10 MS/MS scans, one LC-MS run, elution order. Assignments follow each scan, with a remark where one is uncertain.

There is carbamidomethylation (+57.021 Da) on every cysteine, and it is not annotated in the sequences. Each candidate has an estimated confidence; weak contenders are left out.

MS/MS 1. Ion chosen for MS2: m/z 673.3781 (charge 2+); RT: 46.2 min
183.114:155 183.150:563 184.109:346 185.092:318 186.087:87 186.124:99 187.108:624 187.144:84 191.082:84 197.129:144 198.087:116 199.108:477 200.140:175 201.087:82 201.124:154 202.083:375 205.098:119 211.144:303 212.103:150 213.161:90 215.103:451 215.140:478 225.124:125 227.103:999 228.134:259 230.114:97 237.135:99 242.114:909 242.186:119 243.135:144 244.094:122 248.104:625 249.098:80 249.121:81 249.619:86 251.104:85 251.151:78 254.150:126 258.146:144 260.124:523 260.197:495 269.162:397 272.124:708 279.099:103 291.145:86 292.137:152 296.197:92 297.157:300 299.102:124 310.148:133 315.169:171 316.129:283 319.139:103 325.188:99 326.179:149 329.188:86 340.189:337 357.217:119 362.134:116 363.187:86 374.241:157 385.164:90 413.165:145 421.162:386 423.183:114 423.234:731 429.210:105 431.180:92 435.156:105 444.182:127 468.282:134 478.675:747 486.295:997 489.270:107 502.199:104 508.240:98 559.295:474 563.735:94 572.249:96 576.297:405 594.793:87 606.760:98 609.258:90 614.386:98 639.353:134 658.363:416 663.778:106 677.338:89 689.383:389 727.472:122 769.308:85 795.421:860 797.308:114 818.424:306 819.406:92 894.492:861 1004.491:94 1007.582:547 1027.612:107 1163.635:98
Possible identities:
1) (carb)-FGANSVLKPEIK - 40%
Identified fragments:
260.197,y2
486.295,y4
614.386,y5
727.472,y6
1027.612,y9
191.082,b1
248.104,b2
319.139,b3
242.186,y2-H2O
468.282,y4-H2O
502.199,b5-H2O
291.145,a3

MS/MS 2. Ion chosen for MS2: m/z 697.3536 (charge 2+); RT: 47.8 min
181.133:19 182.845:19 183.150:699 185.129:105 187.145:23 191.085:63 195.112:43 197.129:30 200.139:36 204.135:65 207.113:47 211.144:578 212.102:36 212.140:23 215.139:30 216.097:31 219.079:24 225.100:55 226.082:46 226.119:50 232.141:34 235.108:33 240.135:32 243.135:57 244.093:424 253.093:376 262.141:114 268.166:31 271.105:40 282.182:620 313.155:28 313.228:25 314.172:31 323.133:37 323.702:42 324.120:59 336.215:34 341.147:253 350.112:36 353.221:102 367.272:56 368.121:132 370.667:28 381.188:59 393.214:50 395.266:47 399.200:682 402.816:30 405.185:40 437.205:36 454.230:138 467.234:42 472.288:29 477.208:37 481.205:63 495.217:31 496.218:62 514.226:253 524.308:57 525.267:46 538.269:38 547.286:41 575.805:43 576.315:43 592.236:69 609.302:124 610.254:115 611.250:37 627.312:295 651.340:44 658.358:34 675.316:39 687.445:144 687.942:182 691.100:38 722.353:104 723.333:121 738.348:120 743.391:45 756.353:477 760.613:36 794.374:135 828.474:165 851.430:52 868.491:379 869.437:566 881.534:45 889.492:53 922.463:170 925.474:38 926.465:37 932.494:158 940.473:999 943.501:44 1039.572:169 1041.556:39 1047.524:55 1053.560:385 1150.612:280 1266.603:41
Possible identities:
1) (carb)-EAPLAIELDHDK - 85%
Identified fragments:
262.141,y2
399.200,y3
514.226,y4
627.312,y5
756.353,y6
869.437,y7
940.473,y8
1053.560,y9
1150.612,y10
575.805,y10^2
244.093,b2
341.147,b3
454.230,b4
525.267,b5
381.188,y3-H2O
496.218,y4-H2O
609.302,y5-H2O
738.348,y6-H2O
851.430,y7-H2O
922.463,y8-H2O
226.082,b2-H2O
323.133,b3-H2O
216.097,a2
313.155,a3
183.150,int(PL-CO)
185.129,int(LA)
211.144,int(PL)
215.139,int(IE-CO)
225.100,int(DH-CO)
243.135,int(IE)
253.093,int(DH)
282.182,int(APL)
314.172,int(AIE)
353.221,int(APLA)
368.121,int(DHD)
395.266,int(PLAI)
481.205,int(LDHD)
495.217,int(ELDH)
524.308,int(PLAIE)

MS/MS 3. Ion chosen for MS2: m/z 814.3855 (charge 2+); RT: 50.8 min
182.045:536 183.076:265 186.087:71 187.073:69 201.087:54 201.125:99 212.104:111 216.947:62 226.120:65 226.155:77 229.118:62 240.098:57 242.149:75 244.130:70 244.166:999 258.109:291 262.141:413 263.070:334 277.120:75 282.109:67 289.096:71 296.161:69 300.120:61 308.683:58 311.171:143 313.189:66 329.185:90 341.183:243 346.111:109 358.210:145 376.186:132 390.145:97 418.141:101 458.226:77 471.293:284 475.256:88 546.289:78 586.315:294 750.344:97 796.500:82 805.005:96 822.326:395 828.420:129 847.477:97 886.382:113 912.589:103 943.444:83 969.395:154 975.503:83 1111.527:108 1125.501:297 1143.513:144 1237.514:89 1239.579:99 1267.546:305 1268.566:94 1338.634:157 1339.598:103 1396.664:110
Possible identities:
1) EAGVQEADFLANVDK plus a sodium ion in place of a proton (+21.982 Da), site not determined - 90%
Identified fragments:
262.141,y2
475.256,y4
546.289,y5
943.444,y8
201.087,b2
258.109,b3
822.326,b8
969.395,b9
244.130,y2-H2O
458.226,y4-NH3
183.076,b2-H2O
240.098,b3-H2O

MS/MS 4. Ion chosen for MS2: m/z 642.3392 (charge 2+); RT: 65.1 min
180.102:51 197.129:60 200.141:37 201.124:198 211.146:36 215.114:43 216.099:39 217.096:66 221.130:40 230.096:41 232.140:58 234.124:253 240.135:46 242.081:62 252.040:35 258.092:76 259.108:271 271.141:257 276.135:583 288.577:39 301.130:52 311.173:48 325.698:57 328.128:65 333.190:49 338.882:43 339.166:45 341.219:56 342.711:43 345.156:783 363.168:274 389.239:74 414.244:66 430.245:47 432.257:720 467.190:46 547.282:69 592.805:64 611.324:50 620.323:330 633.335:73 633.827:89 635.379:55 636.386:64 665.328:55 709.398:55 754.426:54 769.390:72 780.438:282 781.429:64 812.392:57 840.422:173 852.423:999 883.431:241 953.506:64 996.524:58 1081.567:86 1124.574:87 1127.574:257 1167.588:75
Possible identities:
1) VGNLAFLDVTGR, carrying a sodium ion in place of a proton (+21.982 Da) at an undetermined site - 90%
Identified fragments:
232.140,y2
333.190,y3
432.257,y4
1127.574,y10
592.805,y11^2
271.141,b3
852.423,b8
215.114,y2-NH3
414.244,y4-H2O
665.328,y6-NH3
812.392,y7-NH3
883.431,y8-NH3
996.524,y9-NH3
1167.588,y11-NH3
633.335,parent-H2O^2
633.827,parent-NH3^2

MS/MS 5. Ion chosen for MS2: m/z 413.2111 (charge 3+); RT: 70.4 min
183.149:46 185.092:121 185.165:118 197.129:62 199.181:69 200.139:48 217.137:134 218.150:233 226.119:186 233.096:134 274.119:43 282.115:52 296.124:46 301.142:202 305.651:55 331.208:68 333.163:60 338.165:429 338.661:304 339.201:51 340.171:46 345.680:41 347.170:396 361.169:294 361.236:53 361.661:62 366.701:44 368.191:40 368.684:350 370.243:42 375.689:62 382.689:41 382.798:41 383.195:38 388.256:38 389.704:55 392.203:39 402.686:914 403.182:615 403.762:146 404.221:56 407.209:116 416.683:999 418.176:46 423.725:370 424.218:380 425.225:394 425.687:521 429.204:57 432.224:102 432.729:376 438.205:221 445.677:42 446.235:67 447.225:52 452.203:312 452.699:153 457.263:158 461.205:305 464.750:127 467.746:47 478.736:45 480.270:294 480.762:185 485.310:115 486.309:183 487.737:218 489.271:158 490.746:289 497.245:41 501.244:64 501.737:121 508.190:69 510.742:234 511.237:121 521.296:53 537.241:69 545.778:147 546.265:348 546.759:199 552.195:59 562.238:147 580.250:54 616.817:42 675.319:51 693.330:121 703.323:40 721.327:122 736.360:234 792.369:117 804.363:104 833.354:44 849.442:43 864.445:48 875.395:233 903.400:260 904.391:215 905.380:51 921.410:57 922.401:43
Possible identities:
1) EMLPVLEAVAK + a calcium ion in place of two protons (+37.947 Da) (site open) - 90%
Identified fragments:
218.150,y2
388.256,y4
864.445,y8
432.729,y8^2
489.271,y9^2
921.410,b8
200.139,y2-H2O
370.243,y4-H2O
375.689,y7-NH3^2
423.725,y8-H2O^2
424.218,y8-NH3^2
480.270,y9-H2O^2
480.762,y9-NH3^2
903.400,b8-H2O
233.096,a2
407.209,parent-H2O^3

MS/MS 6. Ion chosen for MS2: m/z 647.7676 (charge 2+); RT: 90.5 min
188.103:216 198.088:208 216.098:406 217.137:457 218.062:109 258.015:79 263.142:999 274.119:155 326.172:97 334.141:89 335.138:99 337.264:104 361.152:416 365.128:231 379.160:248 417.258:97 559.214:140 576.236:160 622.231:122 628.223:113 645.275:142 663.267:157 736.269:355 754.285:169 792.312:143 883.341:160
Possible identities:
1) NTYGTGCFMLM - 80%
Identified fragments:
263.142,y2
216.098,b2
379.160,b3
754.285,b7
198.088,b2-H2O
361.152,b3-H2O
576.236,b6-H2O
736.269,b7-H2O
883.341,b8-H2O
188.103,a2
218.062,int(GC)
365.128,int(GCF)

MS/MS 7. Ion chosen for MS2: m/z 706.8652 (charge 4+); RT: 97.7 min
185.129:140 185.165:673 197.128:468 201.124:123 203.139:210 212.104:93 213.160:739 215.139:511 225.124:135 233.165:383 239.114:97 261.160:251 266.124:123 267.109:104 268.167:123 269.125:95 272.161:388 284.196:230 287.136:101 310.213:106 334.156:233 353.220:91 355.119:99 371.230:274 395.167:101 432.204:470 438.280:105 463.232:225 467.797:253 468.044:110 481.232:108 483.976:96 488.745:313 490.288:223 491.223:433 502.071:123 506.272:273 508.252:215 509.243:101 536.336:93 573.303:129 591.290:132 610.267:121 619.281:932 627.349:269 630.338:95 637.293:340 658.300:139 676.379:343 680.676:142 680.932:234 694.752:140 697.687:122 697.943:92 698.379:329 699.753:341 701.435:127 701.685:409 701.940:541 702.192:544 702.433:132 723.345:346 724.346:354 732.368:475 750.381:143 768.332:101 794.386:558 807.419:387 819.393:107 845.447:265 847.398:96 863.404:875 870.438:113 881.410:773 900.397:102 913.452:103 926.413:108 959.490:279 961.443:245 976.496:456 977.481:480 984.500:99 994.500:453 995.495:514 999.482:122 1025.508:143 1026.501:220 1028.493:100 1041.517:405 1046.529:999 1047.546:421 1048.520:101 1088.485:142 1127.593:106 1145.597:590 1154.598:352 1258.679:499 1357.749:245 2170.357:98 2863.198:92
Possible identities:
1) ELEHQLNDSGASAIVIVSNFAHTLEK at M+2 - 90%
Identified fragments:
490.288,y4
627.349,y5
698.379,y6
845.447,y7
959.490,y8
1046.529,y9
1145.597,y10
573.303,y10^2
1258.679,y11
1357.749,y12
509.243,b4
637.293,b5
750.381,b6
371.230,y3-H2O
1127.593,y10-H2O
225.124,b2-H2O
491.223,b4-H2O
619.281,b5-H2O
732.368,b6-H2O
847.398,b7-NH3
961.443,b8-H2O
724.346,b14-H2O^2
215.139,a2
272.161,int(SAI)
284.196,int(AIV)
287.136,int(GASA)
395.167,int(EHQ)
508.252,int(LEHQ)

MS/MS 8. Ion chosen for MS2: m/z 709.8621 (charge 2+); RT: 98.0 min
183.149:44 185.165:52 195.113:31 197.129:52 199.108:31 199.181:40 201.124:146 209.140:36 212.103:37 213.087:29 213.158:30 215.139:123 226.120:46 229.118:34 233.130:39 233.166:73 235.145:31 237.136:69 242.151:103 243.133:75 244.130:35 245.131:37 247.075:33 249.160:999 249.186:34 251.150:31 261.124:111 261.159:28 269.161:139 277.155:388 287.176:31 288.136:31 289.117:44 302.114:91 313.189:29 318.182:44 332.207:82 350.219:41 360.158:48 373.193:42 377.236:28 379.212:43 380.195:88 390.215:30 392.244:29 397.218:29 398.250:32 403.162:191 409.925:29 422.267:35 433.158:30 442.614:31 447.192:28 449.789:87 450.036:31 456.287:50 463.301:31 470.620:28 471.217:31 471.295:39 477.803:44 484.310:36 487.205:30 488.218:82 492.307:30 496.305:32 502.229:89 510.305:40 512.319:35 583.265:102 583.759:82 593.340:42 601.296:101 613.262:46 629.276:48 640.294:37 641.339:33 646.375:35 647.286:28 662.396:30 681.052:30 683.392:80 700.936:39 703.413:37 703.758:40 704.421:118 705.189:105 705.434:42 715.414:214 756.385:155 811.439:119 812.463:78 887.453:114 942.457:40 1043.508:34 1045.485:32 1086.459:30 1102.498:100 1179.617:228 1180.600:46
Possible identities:
1) YIVTWDMLQIH - 99%
Identified fragments:
269.161,y2
397.218,y3
510.305,y4
641.339,y5
756.385,y6
942.457,y7
1043.508,y8
277.155,b2
251.150,y2-H2O
379.212,y3-H2O
380.195,y3-NH3
249.160,a2
360.158,int(DML)
373.193,int(MLQ)
403.162,int(TWD)
433.158,int(WDM)
488.218,int(DMLQ)
502.229,int(VTWD)

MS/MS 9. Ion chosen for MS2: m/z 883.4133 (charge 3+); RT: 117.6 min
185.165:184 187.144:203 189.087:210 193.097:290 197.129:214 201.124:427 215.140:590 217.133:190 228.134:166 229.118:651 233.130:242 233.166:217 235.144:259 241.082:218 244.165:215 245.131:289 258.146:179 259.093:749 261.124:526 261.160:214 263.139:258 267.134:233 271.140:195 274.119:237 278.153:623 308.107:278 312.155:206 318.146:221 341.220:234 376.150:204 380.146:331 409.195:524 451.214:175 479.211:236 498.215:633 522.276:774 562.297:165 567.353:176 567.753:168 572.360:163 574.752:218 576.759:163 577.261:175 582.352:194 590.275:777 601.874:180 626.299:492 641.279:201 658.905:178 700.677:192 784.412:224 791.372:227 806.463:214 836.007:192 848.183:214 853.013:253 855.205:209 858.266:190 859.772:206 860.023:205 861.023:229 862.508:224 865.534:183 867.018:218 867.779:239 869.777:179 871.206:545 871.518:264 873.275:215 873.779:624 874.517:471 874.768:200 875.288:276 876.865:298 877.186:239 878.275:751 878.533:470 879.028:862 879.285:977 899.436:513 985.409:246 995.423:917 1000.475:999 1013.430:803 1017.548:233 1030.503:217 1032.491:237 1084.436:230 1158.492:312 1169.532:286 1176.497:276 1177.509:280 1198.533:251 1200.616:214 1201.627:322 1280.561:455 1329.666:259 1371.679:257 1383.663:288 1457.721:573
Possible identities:
1) VM(ox)ELHNDGTYVEEITDYVLMMK at M+2 - 98%
Identified fragments:
278.153,y2
409.195,y3
522.276,y4
784.412,y6
899.436,y7
1000.475,y8
1371.679,y11
376.150,b3
626.299,b5
1013.430,b9
1176.497,b10
261.124,y2-NH3
312.155,b3-CH4SO
562.297,b5-CH4SO
791.372,b7-CH4SO
995.423,b9-H2O
498.215,b9-H2O^2
1158.492,b10-H2O
380.146,int(TDY)
479.211,int(TDYV)
1177.509,b10 M+1

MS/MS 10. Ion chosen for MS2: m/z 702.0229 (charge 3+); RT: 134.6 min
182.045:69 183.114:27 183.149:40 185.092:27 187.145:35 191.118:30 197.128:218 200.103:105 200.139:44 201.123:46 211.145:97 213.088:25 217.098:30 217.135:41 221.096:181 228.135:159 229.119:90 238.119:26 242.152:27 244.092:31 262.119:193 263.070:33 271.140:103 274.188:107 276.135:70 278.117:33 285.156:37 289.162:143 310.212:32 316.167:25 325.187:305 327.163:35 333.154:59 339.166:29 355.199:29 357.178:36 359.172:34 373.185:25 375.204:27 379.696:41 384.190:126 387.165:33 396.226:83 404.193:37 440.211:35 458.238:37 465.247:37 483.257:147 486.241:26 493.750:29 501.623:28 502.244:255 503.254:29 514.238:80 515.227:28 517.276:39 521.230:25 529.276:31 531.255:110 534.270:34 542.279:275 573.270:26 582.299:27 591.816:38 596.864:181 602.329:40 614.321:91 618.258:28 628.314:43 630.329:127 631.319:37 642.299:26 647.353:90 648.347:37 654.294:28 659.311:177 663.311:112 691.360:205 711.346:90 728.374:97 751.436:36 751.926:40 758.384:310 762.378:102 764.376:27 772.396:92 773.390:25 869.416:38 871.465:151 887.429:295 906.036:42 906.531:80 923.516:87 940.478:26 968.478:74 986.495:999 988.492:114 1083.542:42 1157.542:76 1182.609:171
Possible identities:
1) VPGTQFQLDPVQAAFNIGAM - 98%
Identified fragments:
221.096,y2
278.117,y3
197.128,b2
355.199,b4
483.257,b5
630.329,b6
758.384,b7
871.465,b8
986.495,b9
1083.542,b10
1182.609,b11
465.247,b5-H2O
968.478,b9-H2O
602.329,a6
242.152,int(IGA)
271.140,int(QAA)
285.156,int(NIG)
325.187,int(PVQ)
333.154,int(AFN)
357.178,int(QLD)
375.204,int(FNI)
384.190,int(PGTQ)
396.226,int(PVQA)
404.193,int(QFQ)
440.211,int(DPVQ)
517.276,int(QFQL)
531.255,int(PGTQF)
659.311,int(PGTQFQ)

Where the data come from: Proteomics of empty E. coli prey bdelloplasts left after predation by a Bdellovibrio bacteriovorus mutant lacking the MIDAS adhesin gene bd0875. The aim was to show that predator proteins secreted during failed invasion remain in the dead prey. A single enriched sample was analysed. Sample conditions: organism: Escherichia coli prey with Bdellovibrio bacteriovorus predator; strain: B. bacteriovorus HD100 Δbd0875 on E. coli S17-1; material: empty bdelloplasts enriched by Percoll gradient; genotype: predator deletion of bd0875 (MIDAS adhesin). Peptides were generated by digestion with trypsin. Acquisition details: instrument Q Exactive, fragmentation HCD.